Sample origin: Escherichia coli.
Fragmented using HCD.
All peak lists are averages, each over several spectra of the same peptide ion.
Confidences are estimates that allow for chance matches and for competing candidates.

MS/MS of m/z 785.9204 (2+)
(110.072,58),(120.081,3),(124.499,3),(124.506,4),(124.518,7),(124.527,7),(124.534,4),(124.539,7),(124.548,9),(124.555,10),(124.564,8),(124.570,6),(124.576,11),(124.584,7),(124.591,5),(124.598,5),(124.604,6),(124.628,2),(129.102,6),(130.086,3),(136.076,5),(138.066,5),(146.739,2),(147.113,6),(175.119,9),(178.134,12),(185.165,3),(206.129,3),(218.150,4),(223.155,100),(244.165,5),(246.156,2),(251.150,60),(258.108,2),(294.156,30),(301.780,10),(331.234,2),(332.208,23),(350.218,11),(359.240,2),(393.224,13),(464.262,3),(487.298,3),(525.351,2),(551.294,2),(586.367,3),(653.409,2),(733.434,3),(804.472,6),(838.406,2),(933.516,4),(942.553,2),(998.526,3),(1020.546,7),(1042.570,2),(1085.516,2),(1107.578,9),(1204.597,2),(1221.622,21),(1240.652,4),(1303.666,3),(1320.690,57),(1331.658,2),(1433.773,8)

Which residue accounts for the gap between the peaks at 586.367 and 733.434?
Gap 147.067: phenylalanine (F), residue mass 147.068.

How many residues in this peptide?
The peptide has 14 residues.

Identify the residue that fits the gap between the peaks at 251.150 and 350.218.
Subtraction gives 99.068, which matches the residue mass of valine (V) (99.068).

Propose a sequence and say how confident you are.
HIVNSSEAFVQLAR
Confidence: 99%

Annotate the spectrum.
110.072 -> immonium H; 120.081 -> immonium F; 175.119 -> y1; 223.155 -> a2; 246.156 -> y2; 251.150 -> b2; 332.208 -> b3-H2O; 350.218 -> b3; 359.240 -> y3; 464.262 -> b4; 487.298 -> y4; 551.294 -> b5; 586.367 -> y5; 733.434 -> y6; 804.472 -> y7; 838.406 -> b8; 933.516 -> y8; 1020.546 -> y9; 1107.578 -> y10; 1204.597 -> y11-NH3; 1221.622 -> y11; 1303.666 -> y12-NH3; 1320.690 -> y12; 1433.773 -> y13

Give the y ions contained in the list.
y1, y2, y3, y4, y5, y6, y7, y8, y9, y10, y11, y12 and y13.

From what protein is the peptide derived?
HTH-type transcriptional regulator ArgP (argP, P0A8S1), residues 219 to 232.

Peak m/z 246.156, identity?
The m/z 246.156 peak is y2, meaning the last 2 residues (AR), charge 1+.